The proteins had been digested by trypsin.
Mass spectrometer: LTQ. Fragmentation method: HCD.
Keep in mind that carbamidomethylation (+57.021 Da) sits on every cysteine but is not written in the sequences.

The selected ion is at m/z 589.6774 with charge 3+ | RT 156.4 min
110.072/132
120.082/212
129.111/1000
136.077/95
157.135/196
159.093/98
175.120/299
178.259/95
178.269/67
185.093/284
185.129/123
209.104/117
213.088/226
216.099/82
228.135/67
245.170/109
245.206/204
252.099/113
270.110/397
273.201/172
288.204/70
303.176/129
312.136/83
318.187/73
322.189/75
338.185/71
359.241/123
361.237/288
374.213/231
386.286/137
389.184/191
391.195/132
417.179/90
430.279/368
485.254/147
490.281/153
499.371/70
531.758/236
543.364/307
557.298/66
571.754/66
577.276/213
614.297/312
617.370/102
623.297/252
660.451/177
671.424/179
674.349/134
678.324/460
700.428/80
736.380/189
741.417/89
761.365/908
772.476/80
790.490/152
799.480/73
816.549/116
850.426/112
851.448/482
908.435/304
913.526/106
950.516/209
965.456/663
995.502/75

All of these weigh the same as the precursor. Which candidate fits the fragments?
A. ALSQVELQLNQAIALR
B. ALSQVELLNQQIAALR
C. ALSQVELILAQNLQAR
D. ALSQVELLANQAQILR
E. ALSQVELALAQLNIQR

Result: B, ALSQVELLNQQIAALR. Matched b and y ions stand at 7 for A, 10 for B, 5 for C, 5 for D and 4 for E.

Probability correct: 99%
Peak labels: 175.120 [y1 +R]; 288.204 [y2 +L]; 359.241 [y3 +A]; 430.279 [y4 +A]; 543.364 [y5 +I]; 671.424 [y6 +Q]; 799.480 [y7 +Q]; 913.526 [y8 +N]; 185.129 [b2 +AL]; 741.417 [b7]; 157.135 [a2]